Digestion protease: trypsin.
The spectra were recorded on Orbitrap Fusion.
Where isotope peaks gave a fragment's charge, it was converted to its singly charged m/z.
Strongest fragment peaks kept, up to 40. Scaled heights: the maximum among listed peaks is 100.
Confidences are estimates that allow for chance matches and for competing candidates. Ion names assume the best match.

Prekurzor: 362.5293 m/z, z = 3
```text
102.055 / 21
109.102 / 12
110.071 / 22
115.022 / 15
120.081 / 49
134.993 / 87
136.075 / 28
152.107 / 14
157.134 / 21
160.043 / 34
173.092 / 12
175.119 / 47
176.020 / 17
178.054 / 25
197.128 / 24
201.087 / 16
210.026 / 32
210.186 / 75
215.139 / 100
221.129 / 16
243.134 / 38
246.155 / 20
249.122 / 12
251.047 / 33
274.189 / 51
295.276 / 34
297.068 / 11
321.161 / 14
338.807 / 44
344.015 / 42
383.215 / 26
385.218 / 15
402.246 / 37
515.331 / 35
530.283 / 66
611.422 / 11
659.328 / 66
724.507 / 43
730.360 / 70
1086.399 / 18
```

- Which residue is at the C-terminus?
  Arginine, symbol R.

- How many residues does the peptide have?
  9 residues long.

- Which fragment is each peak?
  m/z 175.119: y1
m/z 246.155: y2
m/z 383.215: y3
m/z 530.283: y4
m/z 659.328: y5
m/z 730.360: y6
m/z 243.134: b2
m/z 321.161: y5-H2O++
m/z 215.139: a2
m/z 102.055: Imm-E
m/z 110.071: Imm-H
m/z 120.081: Imm-F

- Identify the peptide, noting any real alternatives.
  LELAEFHAR 0.99

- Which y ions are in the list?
  y1, y2, y3, y4, y5 and y6.

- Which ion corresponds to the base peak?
  m/z 215.139 is labelled a2, which refers to the first 2 residues (LE), charge 1+, minus CO.

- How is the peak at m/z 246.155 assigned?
  The ion y2 accounts for m/z 246.155: the last 2 residues (AR), charge 1+.

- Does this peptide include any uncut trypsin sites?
  It has none.